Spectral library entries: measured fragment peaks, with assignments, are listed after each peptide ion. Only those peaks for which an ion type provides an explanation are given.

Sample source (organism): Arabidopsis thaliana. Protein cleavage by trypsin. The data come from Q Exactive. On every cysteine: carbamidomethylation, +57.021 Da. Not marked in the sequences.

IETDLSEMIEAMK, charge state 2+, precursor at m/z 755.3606
[
(104.053) 7.3 (immonium M)
(129.103) 51.5 (y1-H2O)
(130.087) 15.7 (y1-NH3)
(147.113) 30.5 (y1)
(173.129) 8.1 (LS-CO internal)
(183.113) 2.4 (LS-H2O internal)
(189.086) 4.3 (TD-CO internal)
(201.088) 2.0 (EA internal)
(201.123) 21.6 (LS internal)
(215.139) 100.0 (a2)
(217.082) 33.0 (TD internal)
(243.134) 76.5 (b2)
(245.132) 3.9 (MI internal)
(278.153) 13.8 (y2)
(312.154) 1.9 (TDL-H2O internal)
(314.171) 4.7 (IEA internal)
(328.113) 6.9 (ETD-H2O internal)
(330.166) 13.0 (TDL internal)
(346.122) 5.2 (ETD internal)
(348.122) 17.8 (SEM internal)
(349.190) 25.7 (y3)
(374.177) 2.0 (EMI internal)
(441.197) 4.3 (b4-H2O)
(445.208) 4.5 (MIEA internal)
(459.205) 7.8 (b4)
(460.220) 5.2 (y4-H2O)
(461.210) 7.2 (y4-NH3)
(478.233) 29.8 (y4)
(591.319) 13.8 (y5)
(722.359) 14.3 (y6)
(851.395) 11.0 (y7)
(938.430) 36.6 (y8)
(1051.511) 9.1 (y9)
(1166.552) 2.0 (y10)
(1267.593) 15.9 (y11)
]
Chance of being right: 99%